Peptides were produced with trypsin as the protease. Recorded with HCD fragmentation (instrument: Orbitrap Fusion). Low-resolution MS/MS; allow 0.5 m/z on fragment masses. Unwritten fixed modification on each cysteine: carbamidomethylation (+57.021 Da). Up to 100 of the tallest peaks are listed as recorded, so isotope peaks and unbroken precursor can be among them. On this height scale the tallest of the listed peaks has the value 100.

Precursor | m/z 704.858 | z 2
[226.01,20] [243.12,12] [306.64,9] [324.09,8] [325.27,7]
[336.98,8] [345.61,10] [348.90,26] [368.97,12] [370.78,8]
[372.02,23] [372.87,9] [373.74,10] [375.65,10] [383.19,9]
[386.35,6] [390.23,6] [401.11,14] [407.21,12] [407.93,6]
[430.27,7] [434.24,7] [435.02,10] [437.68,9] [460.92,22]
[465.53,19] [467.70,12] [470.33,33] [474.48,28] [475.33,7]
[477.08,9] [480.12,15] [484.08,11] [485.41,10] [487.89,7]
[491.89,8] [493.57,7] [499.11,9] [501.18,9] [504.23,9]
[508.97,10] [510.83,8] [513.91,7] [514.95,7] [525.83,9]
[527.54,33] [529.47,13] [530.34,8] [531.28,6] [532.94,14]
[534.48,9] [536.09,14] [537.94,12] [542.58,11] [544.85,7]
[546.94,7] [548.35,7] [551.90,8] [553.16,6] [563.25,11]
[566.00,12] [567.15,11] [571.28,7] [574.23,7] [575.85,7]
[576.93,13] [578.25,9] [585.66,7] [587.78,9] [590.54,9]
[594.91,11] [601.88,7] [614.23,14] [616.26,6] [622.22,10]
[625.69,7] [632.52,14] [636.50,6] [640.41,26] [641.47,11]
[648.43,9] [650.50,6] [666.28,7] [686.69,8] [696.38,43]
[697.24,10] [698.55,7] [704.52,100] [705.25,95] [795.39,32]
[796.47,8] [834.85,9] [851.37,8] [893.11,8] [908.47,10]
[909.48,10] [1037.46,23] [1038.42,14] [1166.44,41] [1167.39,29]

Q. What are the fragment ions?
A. y5 666.28, y6 +E 795.39, y7 +I 908.47, y8 +E 1037.46, y9 +E 1166.44, b2 +NK 243.12, b3 +E 372.02, b4 +E 501.18, b5 +I 614.23, y4-NH3 578.25, b2-NH3 226.01, b4-NH3 484.08, y6 M+1 796.47, y8 M+1 1038.42, y9 M+1 1167.39

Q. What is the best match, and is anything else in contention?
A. NKEEIEAYREK
Confidence: 99%

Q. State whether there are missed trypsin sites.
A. 2, after K2 and R9.